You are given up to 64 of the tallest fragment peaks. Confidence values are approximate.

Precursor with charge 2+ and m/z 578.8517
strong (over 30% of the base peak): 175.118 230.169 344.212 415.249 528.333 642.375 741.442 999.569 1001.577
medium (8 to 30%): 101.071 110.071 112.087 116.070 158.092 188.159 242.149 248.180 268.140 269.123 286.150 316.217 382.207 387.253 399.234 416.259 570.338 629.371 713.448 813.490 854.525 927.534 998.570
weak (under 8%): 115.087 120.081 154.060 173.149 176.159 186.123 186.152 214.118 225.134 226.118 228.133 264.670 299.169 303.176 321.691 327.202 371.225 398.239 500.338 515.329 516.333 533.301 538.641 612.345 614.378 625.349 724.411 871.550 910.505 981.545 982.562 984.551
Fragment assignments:
- imm Q, 101.071
- imm R-17, 112.087
- y1-17, 158.092
- y1, 175.118
- int NV-28, 186.123
- int NV, 214.118
- int LN, 228.133
- intact tag, 230.169
- int LQ, 242.149
- y2-17, 286.150
- int ALN, 299.169
- y2, 303.176
- a1, 316.217
- int LNV, 327.202
- b1, 344.212
- a2, 387.253
- int ALNV, 398.239
- y3-17, 399.234
- b2, 415.249
- y3, 416.259
- a3, 500.338
- y4, 515.329
- b3, 528.333
- precursor-17^2, 570.338
- y5-17, 612.345
- a4, 614.378
- b4-17, 625.349
- y5, 629.371
- b4, 642.375
- a5, 713.448
- b5-17, 724.411
- b5, 741.442
- y7, 813.490
- b6, 854.525
Rank 1: [+229.1629]-NALNVLQR
Chance of being right: 99%
Precursor error: -3.3 ppm
Bond coverage: 7 of 7
From protein: Exocyst complex component 2 (Exoc2, Q9D4H1)
Precursor neutral mass: 1155.689 Da

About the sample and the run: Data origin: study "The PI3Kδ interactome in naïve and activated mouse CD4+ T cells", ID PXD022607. The biological material was derived from Mus musculus. Conditions of this sample: material: CD4+ T cell blasts; extract: streptavidin affinity purification; mixed: p110δ-AviTag vs control pull-down, unstimulated vs TCR-stimulated. Protein cleavage by trypsin. Data were collected with HCD fragmentation on Q Exactive Plus.